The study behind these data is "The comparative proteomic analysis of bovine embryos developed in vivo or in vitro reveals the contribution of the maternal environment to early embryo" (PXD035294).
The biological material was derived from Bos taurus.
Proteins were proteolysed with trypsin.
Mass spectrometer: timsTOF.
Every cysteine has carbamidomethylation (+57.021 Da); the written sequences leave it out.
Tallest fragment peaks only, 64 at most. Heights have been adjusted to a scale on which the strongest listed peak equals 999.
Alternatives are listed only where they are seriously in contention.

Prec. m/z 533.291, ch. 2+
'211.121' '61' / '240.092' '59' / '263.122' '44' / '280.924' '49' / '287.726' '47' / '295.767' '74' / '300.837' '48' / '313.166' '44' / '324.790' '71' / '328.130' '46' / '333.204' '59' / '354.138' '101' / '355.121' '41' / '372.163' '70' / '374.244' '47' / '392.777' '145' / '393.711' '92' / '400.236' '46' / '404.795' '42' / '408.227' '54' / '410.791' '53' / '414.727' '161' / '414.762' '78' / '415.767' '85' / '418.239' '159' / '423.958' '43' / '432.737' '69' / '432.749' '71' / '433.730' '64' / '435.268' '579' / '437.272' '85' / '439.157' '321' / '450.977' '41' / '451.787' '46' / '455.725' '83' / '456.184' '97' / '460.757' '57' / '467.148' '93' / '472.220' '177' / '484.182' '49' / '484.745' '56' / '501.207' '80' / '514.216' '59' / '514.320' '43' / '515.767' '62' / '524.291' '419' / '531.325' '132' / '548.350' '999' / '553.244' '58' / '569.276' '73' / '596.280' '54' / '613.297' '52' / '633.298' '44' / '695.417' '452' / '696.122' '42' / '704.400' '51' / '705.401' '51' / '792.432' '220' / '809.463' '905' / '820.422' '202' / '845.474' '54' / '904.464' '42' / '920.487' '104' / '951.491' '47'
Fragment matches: 354.138 is b3-NH3+, 374.244 is internal-LFL, 408.227 is internal-FLF, 418.239 is y3-NH3+, 435.268 is y3+, 460.757 is y7-NH3++, 501.207 is b4-NH3+, 524.291 is prec-H2O++, 531.325 is y4-NH3+, 548.350 is y4+, 613.297 is b5-H2O+, 695.417 is y5+, 792.432 is y6-NH3+, 809.463 is y6+, 920.487 is y7-NH3+
Suggested sequence: QQNFLFLR
P(correct): 0.99
Could also be: -
Explained intensity: 55%
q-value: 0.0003
From protein: tRNA methyltransferase 10 homolog C (TRMT10C, Q2KI45)
Protein positions: 176-183
Observed mass: 1064.567 Da
Order taken from the database: F6-R8